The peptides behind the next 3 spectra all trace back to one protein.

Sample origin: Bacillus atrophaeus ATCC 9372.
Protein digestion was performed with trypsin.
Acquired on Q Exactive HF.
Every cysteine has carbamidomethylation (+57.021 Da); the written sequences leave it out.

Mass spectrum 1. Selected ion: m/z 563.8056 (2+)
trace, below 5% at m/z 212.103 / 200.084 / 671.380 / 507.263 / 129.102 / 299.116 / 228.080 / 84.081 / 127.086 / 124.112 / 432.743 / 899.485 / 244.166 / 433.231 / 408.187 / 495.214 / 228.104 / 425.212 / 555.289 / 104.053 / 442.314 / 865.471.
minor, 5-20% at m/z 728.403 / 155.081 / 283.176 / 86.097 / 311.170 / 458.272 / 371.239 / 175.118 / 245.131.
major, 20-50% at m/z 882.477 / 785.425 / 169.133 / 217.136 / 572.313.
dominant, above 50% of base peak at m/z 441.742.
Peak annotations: 175.118 y1 +R, 371.239 y3 +PV, 458.272 y4 +S, 572.313 y5 +N, 671.380 y6 +V, 728.403 y7 +G, 785.425 y8 +G, 882.477 y9 +P, 441.742 y9++, 507.263 y10++ +M, 245.131 b2 +LM, 555.289 b6, 433.231 y9-NH3++, 217.136 a2, 127.086 int. PG-CO, 155.081 int. PG, 212.103 int. PGG, 311.170 int. PGGV, 425.212 int. PGGVN, 86.097 imm L/I, 104.053 imm M
Shortlist:
  LMPGGVNSPVR (very strong)

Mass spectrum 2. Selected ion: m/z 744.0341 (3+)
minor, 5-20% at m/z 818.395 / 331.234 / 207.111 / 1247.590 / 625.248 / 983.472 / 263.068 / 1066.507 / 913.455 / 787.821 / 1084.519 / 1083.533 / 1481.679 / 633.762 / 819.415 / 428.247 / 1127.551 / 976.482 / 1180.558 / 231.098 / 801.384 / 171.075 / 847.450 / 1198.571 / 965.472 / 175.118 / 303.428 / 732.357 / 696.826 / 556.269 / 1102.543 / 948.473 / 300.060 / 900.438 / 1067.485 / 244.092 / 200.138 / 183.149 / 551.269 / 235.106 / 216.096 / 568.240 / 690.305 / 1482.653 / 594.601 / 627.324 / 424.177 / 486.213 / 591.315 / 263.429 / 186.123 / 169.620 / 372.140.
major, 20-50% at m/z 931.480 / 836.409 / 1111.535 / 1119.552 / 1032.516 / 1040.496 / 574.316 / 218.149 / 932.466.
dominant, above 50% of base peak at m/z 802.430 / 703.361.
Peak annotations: 218.149 y2 +AK, 331.234 y3 +L, 574.316 y5 +NE, 703.361 y6 +E, 802.430 y7 +V, 931.480 y8 +E, 1032.516 y9 +T, 1119.552 y10 +S, 1247.590 y12 +GA, 1481.679 y14 +SF, 428.247 b4, 591.315 b5 +Y, 836.409 b8 +GTS, 983.472 b9 +F, 1040.496 b10 +G, 1111.535 b11 +A, 556.269 b11++, 1198.571 b12 +S, 200.138 y2-H2O, 913.455 y8-H2O, 1102.543 y10-NH3, 551.269 y10-H2O++, 732.357 b7-NH3, 818.395 b8-H2O, 965.472 b9-H2O, 1180.558 b12-H2O, 207.111 int. SF-CO, 216.096 int. GAS, 231.098 int. TE, 235.106 int. SF, 244.092 int. EN, 486.213 int. ENEL
Shortlist:
  KVAEYGTSFGASTEVENELAK (very strong)

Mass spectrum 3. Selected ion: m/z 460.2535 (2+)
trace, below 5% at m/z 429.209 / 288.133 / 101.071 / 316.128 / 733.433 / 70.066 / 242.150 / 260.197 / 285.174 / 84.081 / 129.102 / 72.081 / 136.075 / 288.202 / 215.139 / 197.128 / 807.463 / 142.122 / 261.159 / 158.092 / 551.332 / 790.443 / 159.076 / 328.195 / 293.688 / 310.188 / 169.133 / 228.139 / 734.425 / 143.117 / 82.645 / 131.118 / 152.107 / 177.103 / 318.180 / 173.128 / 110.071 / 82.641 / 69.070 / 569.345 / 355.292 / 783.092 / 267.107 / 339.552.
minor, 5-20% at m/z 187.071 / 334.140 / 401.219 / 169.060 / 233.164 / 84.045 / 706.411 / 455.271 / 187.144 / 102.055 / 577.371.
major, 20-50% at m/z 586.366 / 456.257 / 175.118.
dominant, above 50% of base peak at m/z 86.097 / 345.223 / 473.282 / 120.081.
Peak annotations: 175.118 y1 +R, 288.202 y2 +L, 345.223 y3 +G, 473.282 y4 +Q, 586.366 y5 +L, 293.688 y5++, 733.433 y6 +F, 187.071 b2 +EG, 334.140 b3 +F, 158.092 y1-NH3, 328.195 y3-NH3, 455.271 y4-H2O, 456.257 y4-NH3, 285.174 y5-NH3++, 169.060 b2-H2O, 316.128 b3-H2O, 429.209 b4-H2O, 102.055 a1, 159.076 a2, 233.164 int. FL-CO, 242.150 int. LQ, 261.159 int. FL, 318.180 int. GFL, 84.045 imm E-H2O, 86.097 imm L/I, 101.071 imm Q, 120.081 imm F
Shortlist:
  EGFLQGLR (very strong)

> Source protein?
Glutamate-1-semialdehyde 2,1-aminomutase (hemL, A0ABM5LZJ0).

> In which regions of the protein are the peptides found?
LMPGGVNSPVR (17-27), KVAEYGTSFGASTEVENELAK (80-100), EGFLQGLR (220-227).

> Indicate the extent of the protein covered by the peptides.
The peptides cover 40 of the 430 residues, i.e. 9%.